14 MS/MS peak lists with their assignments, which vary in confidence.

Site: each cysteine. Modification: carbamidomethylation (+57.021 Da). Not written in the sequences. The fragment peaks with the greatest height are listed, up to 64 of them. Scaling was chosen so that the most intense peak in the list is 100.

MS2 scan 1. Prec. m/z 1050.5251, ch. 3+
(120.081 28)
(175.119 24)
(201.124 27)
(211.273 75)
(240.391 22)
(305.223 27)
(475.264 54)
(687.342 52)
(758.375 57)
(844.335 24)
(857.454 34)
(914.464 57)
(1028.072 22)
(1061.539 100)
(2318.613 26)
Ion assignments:
m/z 175.119: y(1) +R
m/z 475.264: y(4) +QAT
m/z 687.342: y(6) +PD
m/z 758.375: y(7) +A
m/z 857.454: y(8) +V
m/z 914.464: y(9) +G
m/z 1061.539: y(10) +F
m/z 201.124: int. VT
m/z 120.081: imm. F
Sequences that fit:
#1 MGLDATGLM[Oxidation]VQVDGSQGLVTVFGVAPDQATR (40%)
#2 M[Oxidation]GLDATGLMVQVDGSQGLVTVFGVAPDQATR (20%)
#3 another sequence or form (40%)
The site of the modification is ambiguous.
Measured neutral mass: 3148.553 Da

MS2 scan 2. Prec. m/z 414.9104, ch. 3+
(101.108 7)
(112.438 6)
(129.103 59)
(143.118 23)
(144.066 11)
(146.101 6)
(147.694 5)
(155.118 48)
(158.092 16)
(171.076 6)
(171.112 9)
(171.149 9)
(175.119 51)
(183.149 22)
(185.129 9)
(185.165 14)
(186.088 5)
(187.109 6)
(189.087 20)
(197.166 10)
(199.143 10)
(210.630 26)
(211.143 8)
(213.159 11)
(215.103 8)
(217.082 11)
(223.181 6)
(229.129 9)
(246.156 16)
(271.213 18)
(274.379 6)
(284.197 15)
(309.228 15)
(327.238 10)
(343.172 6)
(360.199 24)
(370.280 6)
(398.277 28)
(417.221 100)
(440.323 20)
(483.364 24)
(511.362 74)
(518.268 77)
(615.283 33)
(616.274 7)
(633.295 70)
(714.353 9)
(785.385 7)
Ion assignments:
m/z 175.119: y(1) +R
m/z 246.156: y(2) +A
m/z 360.199: y(3) +N
m/z 417.221: y(4) +G
m/z 518.268: y(5) +T
m/z 633.295: y(6) +D
m/z 327.238: b(3) +KVV
m/z 440.323: b(4) +I
m/z 511.362: b(5) +A
m/z 158.092: y(1)-17
m/z 229.129: y(2)-17
m/z 343.172: y(3)-17
m/z 615.283: y(6)-18
m/z 616.274: y(6)-17
m/z 714.353: y(7)-18
m/z 785.385: y(8)-18
m/z 211.143: b(2)-17
m/z 309.228: b(3)-18
m/z 155.118: b(3)-18^2
m/z 101.108: a(1)
m/z 483.364: a(5)
m/z 143.118: int. AV-28
m/z 171.112: int. AV
m/z 171.149: int. VV-28
m/z 185.129: int. IA
m/z 185.165: int. VI-28
m/z 186.088: int. NA
m/z 187.109: int. VD-28
m/z 189.087: int. DT-28
m/z 199.143: int. VV
m/z 213.159: int. VI
m/z 215.103: int. VD
m/z 217.082: int. DT
m/z 284.197: int. VIA
Sequences that fit:
#1 KVVIAVDTGNAR (99%)
Protein match: Probable cytosol aminopeptidase (pepA, Q0K7F5); Position in protein: 174-185; Measured neutral mass: 1241.709 Da; Residues whose order the peaks leave open: K1-V3

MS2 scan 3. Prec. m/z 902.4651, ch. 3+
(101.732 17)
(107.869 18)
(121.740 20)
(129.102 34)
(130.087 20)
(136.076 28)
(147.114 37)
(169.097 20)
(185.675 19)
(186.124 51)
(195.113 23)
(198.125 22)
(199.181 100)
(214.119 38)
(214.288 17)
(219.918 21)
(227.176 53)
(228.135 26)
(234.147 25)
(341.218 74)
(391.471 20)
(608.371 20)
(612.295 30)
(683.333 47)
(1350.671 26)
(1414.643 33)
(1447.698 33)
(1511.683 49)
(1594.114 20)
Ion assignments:
m/z 147.114: y(1) +K
m/z 234.147: y(2) +S
m/z 612.295: y(5) +YNT
m/z 683.333: y(6) +A
m/z 1414.643: y(13)
m/z 1511.683: y(14) +P
m/z 227.176: b(2) +II
m/z 341.218: b(3) +N
m/z 129.102: y(1)-18
m/z 130.087: y(1)-17
m/z 1447.698: y(14)-64
m/z 199.181: a(2)
m/z 186.124: int. NV-28
m/z 195.113: int. PP
m/z 214.119: int. NV
m/z 228.135: int. IN
m/z 136.076: imm. Y
Sequences that fit:
#1 IINVASIAGLAGNPPGSM[Oxidation]ETIAYNTSK (90%)
Protein match: SDR family oxidoreductase (H16_A1531, Q0KBF8); Position in protein: 144-170; Measured neutral mass: 2704.373 Da; Residues whose order the peaks leave open: V4-N13, P15-I21, Y23-T25

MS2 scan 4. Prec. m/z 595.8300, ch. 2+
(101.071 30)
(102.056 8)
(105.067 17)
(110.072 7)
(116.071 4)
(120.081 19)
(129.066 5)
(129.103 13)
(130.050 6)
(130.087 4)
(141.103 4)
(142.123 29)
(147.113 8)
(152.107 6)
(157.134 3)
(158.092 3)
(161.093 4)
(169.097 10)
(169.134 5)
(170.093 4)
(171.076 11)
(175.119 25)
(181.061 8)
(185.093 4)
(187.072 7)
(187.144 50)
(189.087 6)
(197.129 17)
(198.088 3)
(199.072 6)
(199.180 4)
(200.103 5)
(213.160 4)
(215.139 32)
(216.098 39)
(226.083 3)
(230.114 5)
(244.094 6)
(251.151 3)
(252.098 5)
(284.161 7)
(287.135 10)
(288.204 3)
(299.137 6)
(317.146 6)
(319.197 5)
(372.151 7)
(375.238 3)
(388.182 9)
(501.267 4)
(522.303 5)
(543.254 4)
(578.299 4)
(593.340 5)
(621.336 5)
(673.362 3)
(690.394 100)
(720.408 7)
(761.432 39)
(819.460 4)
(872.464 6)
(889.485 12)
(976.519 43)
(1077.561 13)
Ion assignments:
m/z 175.119: y(1) +R
m/z 288.204: y(2) +L
m/z 375.238: y(3) +S
m/z 522.303: y(4) +F
m/z 593.340: y(5) +A
m/z 690.394: y(6) +P
m/z 761.432: y(7) +A
m/z 889.485: y(8) +Q
m/z 976.519: y(9) +S
m/z 1077.561: y(10) +T
m/z 215.139: b(2) +IT
m/z 501.267: b(5) +SQA
m/z 158.092: y(1)-17
m/z 673.362: y(6)-17
m/z 872.464: y(8)-17
m/z 197.129: b(2)-18
m/z 284.161: b(3)-18
m/z 187.144: a(2)
m/z 141.103: int. AP-28
m/z 161.093: int. TS-28
m/z 169.097: int. AP
m/z 171.076: int. TS-18
m/z 189.087: int. TS
m/z 198.088: int. SQ-18
m/z 200.103: int. QA
m/z 216.098: int. SQ
m/z 287.135: int. SQA
m/z 299.137: int. TSQ-18
m/z 317.146: int. TSQ
m/z 388.182: int. TSQA
m/z 101.071: imm. Q
m/z 120.081: imm. F
Sequences that fit:
#1 ITSQAPAFSLR (99%)
Protein match: Nitrous-oxide reductase (nosZ, Q59105); Position in protein: 554-564; Measured neutral mass: 1189.645 Da; Residues whose order the peaks leave open: none

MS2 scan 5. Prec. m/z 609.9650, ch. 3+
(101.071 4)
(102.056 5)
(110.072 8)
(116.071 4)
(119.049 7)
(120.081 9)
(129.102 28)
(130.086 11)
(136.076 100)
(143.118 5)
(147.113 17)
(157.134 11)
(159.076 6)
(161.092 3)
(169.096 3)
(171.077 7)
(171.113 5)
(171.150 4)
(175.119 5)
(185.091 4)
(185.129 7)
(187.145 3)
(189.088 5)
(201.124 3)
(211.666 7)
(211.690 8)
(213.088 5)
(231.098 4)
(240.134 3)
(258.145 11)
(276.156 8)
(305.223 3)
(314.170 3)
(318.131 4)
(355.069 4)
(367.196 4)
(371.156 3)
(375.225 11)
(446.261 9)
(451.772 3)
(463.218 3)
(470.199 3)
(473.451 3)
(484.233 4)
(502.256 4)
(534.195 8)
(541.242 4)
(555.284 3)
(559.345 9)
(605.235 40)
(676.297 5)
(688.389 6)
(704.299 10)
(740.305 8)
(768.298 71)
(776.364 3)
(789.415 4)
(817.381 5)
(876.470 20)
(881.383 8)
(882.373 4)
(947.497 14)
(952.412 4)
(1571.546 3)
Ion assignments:
m/z 147.113: y(1) +K
m/z 276.156: y(2) +E
m/z 375.225: y(3) +V
m/z 446.261: y(4) +A
m/z 559.345: y(5) +L
m/z 688.389: y(6) +E
m/z 876.470: y(8) +ST
m/z 947.497: y(9) +A
m/z 534.195: b(4)
m/z 605.235: b(5) +A
m/z 768.298: b(6) +Y
m/z 881.383: b(7) +L
m/z 952.412: b(8) +A
m/z 129.102: y(1)-18
m/z 130.086: y(1)-17
m/z 258.145: y(2)-18
m/z 470.199: b(4)-64
m/z 704.299: b(6)-64
m/z 817.381: b(7)-64
m/z 740.305: a(6)
m/z 143.118: int. AV-28
m/z 157.134: int. LA-28
m/z 159.076: int. AS
m/z 161.092: int. ST-28
m/z 171.077: int. ST-18
m/z 171.113: int. AV
m/z 185.129: int. LA
m/z 189.088: int. ST
m/z 213.088: int. TE-18
m/z 231.098: int. TE
m/z 314.170: int. ELA
m/z 318.131: int. STE
m/z 463.218: int. DAYL
m/z 102.056: imm. E
m/z 136.076: imm. Y
Sequences that fit:
#1 M[Oxidation]RDDAYLASTELAVEK (99%)
Measured neutral mass: 1826.873 Da; Residues whose order the peaks leave open: M1-D4, S9-T10

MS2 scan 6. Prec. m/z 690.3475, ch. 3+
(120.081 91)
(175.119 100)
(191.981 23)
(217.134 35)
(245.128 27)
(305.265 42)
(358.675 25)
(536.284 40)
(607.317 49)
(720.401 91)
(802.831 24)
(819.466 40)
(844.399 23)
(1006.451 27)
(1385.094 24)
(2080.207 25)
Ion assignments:
m/z 175.119: y(1) +R
m/z 536.284: y(4) +FVD
m/z 607.317: y(5) +A
m/z 720.401: y(6) +L
m/z 819.466: y(7) +V
m/z 1006.451: b(9)
m/z 217.134: int. PF-28
m/z 245.128: int. PF
m/z 120.081: imm. F
Sequences that fit:
#1 AQRPSFM[Oxidation]DGPFVLAFVDR (90%)
Protein match: Uncharacterized protein (H16_A3349, Q0K6F3); Position in protein: 99-116; Measured neutral mass: 2068.021 Da; Residues whose order the peaks leave open: A1-G9, P10-F11, F15-D17

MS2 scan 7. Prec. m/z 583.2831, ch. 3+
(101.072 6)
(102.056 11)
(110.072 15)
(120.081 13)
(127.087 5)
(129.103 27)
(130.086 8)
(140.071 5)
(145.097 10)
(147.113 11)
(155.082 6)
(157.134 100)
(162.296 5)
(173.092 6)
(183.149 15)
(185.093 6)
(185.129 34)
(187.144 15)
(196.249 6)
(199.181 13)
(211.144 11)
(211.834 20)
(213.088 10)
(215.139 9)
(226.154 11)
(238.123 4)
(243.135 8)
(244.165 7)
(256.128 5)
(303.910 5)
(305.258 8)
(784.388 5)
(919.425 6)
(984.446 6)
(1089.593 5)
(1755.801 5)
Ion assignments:
m/z 147.113: y(1) +K
m/z 919.425: y(8)
m/z 185.129: b(2) +AL
m/z 129.103: y(1)-18
m/z 130.086: y(1)-17
m/z 157.134: a(2)
m/z 102.056: imm. E
m/z 110.072: imm. H
Sequences that fit:
#1 ALETATIEAHTNM[Oxidation]MAK (40%)
#2 ALETATIEAHTNMM[Oxidation]AK (20%)
#3 another sequence or form (40%)
The site of the modification is ambiguous.
Measured neutral mass: 1746.827 Da

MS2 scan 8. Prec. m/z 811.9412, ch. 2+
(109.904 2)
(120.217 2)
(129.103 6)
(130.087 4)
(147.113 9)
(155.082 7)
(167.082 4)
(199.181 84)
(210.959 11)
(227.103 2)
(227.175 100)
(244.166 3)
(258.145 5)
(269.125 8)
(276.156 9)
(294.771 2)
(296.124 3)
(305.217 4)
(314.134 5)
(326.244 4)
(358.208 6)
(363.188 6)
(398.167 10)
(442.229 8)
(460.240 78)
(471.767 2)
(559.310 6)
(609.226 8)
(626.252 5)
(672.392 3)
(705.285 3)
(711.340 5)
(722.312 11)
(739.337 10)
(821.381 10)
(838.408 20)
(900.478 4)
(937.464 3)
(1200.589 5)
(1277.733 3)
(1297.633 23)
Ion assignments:
m/z 147.113: y(1) +K
m/z 276.156: y(2) +E
m/z 363.188: y(3) +S
m/z 460.240: y(4) +P
m/z 559.310: y(5) +V
m/z 672.392: y(6) +L
m/z 900.478: y(8) +NN
m/z 1200.589: y(11) +GNE
m/z 1297.633: y(12) +P
m/z 227.175: b(2) +II
m/z 326.244: b(3) +V
m/z 129.103: y(1)-18
m/z 130.087: y(1)-17
m/z 258.145: y(2)-18
m/z 442.229: y(4)-18
m/z 199.181: a(2)
m/z 155.082: int. PG
m/z 269.125: int. PGN
m/z 296.124: int. PSE-18
m/z 314.134: int. PSE
m/z 398.167: int. PGNE
m/z 626.252: int. PGNENN
Sequences that fit:
#1 IIVPGNENNLVPSEK (99%)
Protein match: Replication initiation protein RepA (pA2, Q0K5B7); Position in protein: 25-39; Measured neutral mass: 1621.868 Da; Residues whose order the peaks leave open: G5-E7

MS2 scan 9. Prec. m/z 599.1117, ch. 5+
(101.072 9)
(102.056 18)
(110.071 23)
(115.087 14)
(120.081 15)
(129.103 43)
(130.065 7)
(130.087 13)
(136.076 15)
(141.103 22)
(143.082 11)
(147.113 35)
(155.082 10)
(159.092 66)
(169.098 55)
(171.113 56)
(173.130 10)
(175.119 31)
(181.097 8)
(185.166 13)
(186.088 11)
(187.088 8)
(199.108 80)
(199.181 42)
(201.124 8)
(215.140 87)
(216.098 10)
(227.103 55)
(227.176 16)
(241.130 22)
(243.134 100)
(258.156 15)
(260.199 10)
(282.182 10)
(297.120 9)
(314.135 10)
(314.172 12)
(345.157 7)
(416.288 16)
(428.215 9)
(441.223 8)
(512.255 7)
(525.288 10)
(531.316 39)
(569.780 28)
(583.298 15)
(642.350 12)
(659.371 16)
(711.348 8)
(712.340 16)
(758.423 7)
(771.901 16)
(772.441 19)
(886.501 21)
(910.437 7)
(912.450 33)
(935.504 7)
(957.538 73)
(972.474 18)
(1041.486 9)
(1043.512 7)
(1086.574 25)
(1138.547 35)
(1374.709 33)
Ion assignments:
m/z 175.119: y(1) +R
m/z 441.223: y(3) +HE
m/z 512.255: y(4) +A
m/z 583.298: y(5) +A
m/z 712.340: y(6) +E
m/z 912.450: y(8) +SL
m/z 1041.486: y(9) +E
m/z 1138.547: y(10) +P
m/z 569.780: y(10)^2
m/z 258.156: b(2) +TR
m/z 525.288: b(10)^2
m/z 1374.709: b(13) +VPE
m/z 771.901: b(15)^2 +PA
m/z 241.130: b(2)-17
m/z 282.182: int. PAI
m/z 314.135: int. PES
m/z 314.172: int. LEA
m/z 102.056: imm. E
m/z 110.071: imm. H
Sequences that fit:
#1 TRPSPDRPAAVPEPAIPTPESLEAAHER (90%)
Protein match: Transcriptional regulator, Fur-family (H16_A0196, Q0KF73); Position in protein: 2-29; Measured neutral mass: 2990.522 Da; Residues whose order the peaks leave open: T1-R2, P3-A10, V11-E13, P14-A15, I16-T18, S21-L22, H26-E27

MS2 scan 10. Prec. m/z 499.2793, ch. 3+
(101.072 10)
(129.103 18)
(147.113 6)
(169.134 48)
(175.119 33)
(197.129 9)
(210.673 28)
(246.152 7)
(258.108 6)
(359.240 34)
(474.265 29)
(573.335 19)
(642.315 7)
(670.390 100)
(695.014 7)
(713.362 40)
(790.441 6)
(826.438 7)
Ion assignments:
m/z 175.119: y(1) +R
m/z 359.240: y(3) +AI
m/z 474.265: y(4) +D
m/z 573.335: y(5) +V
m/z 670.390: y(6) +P
m/z 642.315: b(6)
m/z 713.362: b(7) +A
m/z 826.438: b(8) +I
m/z 169.134: int. PV-28
m/z 197.129: int. PV
m/z 258.108: int. AEG
m/z 101.072: imm. Q
Sequences that fit:
#1 KQQAEGAIPVDAIR (99%)
Protein match: Cell division protein ZapA (H16_A2974, Q0K7H1); Position in protein: 71-84; Measured neutral mass: 1494.816 Da; Residues whose order the peaks leave open: K1-G6, A12-I13

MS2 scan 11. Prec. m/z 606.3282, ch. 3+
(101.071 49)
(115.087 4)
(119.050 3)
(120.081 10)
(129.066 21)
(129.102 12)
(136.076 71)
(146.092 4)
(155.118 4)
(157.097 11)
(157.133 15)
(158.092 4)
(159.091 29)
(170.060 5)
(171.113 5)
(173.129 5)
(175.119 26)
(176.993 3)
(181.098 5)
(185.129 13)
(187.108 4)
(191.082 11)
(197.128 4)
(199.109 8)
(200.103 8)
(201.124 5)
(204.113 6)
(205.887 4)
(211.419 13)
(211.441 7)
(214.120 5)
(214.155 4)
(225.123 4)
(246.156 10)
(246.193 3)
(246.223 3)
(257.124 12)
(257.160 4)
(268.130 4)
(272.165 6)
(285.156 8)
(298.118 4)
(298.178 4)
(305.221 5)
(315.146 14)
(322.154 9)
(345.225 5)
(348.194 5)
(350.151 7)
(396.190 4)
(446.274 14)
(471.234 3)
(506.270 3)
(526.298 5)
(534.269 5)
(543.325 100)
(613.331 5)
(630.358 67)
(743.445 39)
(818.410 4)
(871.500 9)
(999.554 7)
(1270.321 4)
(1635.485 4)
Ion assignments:
m/z 175.119: y(1) +R
m/z 246.156: y(2) +A
m/z 345.225: y(3) +V
m/z 446.274: y(4) +T
m/z 543.325: y(5) +P
m/z 272.165: y(5)^2
m/z 630.358: y(6) +S
m/z 743.445: y(7) +L
m/z 871.500: y(8) +Q
m/z 999.554: y(10) +GA
m/z 185.129: b(2) +LA
m/z 348.194: b(3) +Y
m/z 534.269: b(4) +W
m/z 818.410: b(7) +QGV
m/z 158.092: y(1)-17
m/z 526.298: y(5)-17
m/z 613.331: y(6)-17
m/z 157.133: a(2)
m/z 129.066: int. GA
m/z 129.102: int. GV-28
m/z 157.097: int. GV
m/z 171.113: int. VA
m/z 173.129: int. LS-28
m/z 181.098: int. PT-18
m/z 199.109: int. PT
m/z 200.103: int. AQ
m/z 201.124: int. LS
m/z 214.120: int. GVG
m/z 257.124: int. GAQ
m/z 285.156: int. QGV
m/z 298.178: int. LSP
m/z 315.146: int. WQ
m/z 322.154: int. YW-28
m/z 350.151: int. YW
m/z 471.234: int. WQGV
m/z 101.071: imm. Q
m/z 136.076: imm. Y
m/z 159.091: imm. W
Sequences that fit:
#1 LAYWQGVGAQLSPTVAR (99%)
Protein match: Small ribosomal subunit protein bS16 (rpsP, Q0KD81); Position in protein: 57-73; Measured neutral mass: 1815.963 Da; Residues whose order the peaks leave open: L1-A2, Q5-V7, G8-A9

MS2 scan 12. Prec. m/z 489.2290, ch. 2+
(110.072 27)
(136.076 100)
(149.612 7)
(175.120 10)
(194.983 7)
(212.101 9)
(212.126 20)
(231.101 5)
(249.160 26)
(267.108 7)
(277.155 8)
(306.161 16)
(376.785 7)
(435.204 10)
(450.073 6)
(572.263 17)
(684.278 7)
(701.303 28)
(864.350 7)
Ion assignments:
m/z 175.120: y(1) +R
m/z 306.161: y(2) +M
m/z 435.204: y(3) +E
m/z 572.263: y(4) +H
m/z 701.303: y(5) +E
m/z 277.155: b(2) +LY
m/z 684.278: y(5)-17
m/z 249.160: a(2)
m/z 267.108: int. EH
m/z 110.072: imm. H
m/z 136.076: imm. Y
Sequences that fit:
#1 LYEHEMR (99%)
Protein match: Peptide chain release factor 2 (prfB, A0AAE5ZBJ8); Position in protein: 297-303; Measured neutral mass: 976.443 Da; Residues whose order the peaks leave open: L1-Y2

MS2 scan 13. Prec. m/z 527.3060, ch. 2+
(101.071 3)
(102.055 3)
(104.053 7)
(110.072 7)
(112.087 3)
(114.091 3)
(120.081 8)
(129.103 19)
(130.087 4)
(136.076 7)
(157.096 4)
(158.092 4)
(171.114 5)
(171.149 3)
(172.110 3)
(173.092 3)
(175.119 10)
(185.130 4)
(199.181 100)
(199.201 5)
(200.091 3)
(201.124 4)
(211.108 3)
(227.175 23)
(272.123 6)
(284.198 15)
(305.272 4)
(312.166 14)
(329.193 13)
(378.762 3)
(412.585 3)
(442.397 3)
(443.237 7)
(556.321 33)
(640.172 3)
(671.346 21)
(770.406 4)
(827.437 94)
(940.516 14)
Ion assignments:
m/z 175.119: y(1) +R
m/z 329.193: y(3) +PG
m/z 443.237: y(4) +N
m/z 556.321: y(5) +L
m/z 671.346: y(6) +D
m/z 827.437: y(8) +GV
m/z 940.516: y(9) +I
m/z 227.175: b(2) +II
m/z 284.198: b(3) +G
m/z 158.092: y(1)-17
m/z 312.166: y(3)-17
m/z 199.181: a(2)
m/z 129.103: int. GV-28
m/z 157.096: int. GV
m/z 171.114: int. IG
m/z 272.123: int. GVD
m/z 112.087: imm. R-17
Sequences that fit:
#1 IIGVDLNPGR (99%)
Protein match: S-(hydroxymethyl)glutathione dehydrogenase (adhC, Q0K1Y8); Position in protein: 214-223; Measured neutral mass: 1052.597 Da; Residues whose order the peaks leave open: P8-G9

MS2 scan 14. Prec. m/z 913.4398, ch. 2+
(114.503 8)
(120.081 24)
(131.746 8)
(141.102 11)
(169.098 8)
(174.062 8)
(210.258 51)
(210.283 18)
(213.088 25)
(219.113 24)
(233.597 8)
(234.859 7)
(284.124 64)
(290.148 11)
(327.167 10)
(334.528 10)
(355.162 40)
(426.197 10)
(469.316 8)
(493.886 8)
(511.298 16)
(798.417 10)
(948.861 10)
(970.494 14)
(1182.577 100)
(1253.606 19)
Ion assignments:
m/z 511.298: y(5)
m/z 798.417: y(8) +ASE
m/z 970.494: y(10) +AT
m/z 1182.577: y(12) +PD
m/z 1253.606: y(13) +A
m/z 219.113: b(2) +FA
m/z 290.148: b(3) +A
m/z 141.102: int. AP-28
m/z 169.098: int. AP
m/z 213.088: int. PD
m/z 284.124: int. APD
m/z 355.162: int. AAPD
m/z 120.081: imm. F
Sequences that fit:
#1 FAAPDAAPDATASEPAAPR (90%)
Protein match: Citrate synthase (prpC2, Q0K8F3); Position in protein: 6-24; Measured neutral mass: 1824.865 Da; Residues whose order the peaks leave open: F1-A2, P4-A6, P8-D9, A10-T11, A12-E14, P15-R19

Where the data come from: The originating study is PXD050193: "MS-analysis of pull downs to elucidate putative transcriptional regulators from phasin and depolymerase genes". Species sampled: Cupriavidus necator H16. Protease: trypsin. Instrument for these spectra: Q Exactive HF. Multiply charged fragments may be listed at their singly charged m/z, since the data were charge-deconvoluted.